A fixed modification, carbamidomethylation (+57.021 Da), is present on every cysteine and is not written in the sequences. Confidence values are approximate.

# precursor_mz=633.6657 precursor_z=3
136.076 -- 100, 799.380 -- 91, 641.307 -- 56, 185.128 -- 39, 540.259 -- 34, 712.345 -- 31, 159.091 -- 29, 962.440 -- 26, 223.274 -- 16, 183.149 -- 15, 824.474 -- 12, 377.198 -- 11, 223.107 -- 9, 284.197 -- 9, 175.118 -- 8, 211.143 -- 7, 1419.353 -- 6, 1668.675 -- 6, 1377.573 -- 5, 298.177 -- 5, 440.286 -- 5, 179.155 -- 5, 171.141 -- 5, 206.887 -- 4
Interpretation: IAVWPLSGLYSATYAMR
ID confidence: very high
Alternative assignments: none
PTMs: none
Chemical formula: C89H135N21O23S
Calculated mass: 1897.9760 Da
Mass error: -0.4 ppm
Share of listed intensity explained: 88%
Protein: Putative isocitrate lyase /carboxyphosphonoenolpyruvate phosphonomutase (NVIE_004460, A0A060HM36)
Protein positions: 235-251
Protein's organism: Nitrososphaera viennensis
Peaks accounted for:
  175.118 y1
  377.198 y3
  540.259 y4
  641.307 y5
  712.345 y6
  799.380 y7
  962.440 y8
  185.128 b2
  284.197 b3
  824.474 b8
  183.149 internal-PL-CO
  211.143 internal-PL
  298.177 internal-PLS
  136.076 immonium Y
  159.091 immonium W

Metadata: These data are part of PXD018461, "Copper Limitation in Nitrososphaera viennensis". In terms of species, the sample is from Nitrososphaera viennensis EN76. Conditions of this sample: strain: EN76; material: cells; treatment: copper limitation (TETA chelator); time: 13 days; extract: TRIzol protein extract. The protein sample was treated with trypsin for digestion. The spectra were recorded on Q Exactive Plus. Peaks come from MaxQuant's processed lists, in which most multiply charged fragments are given as 1+.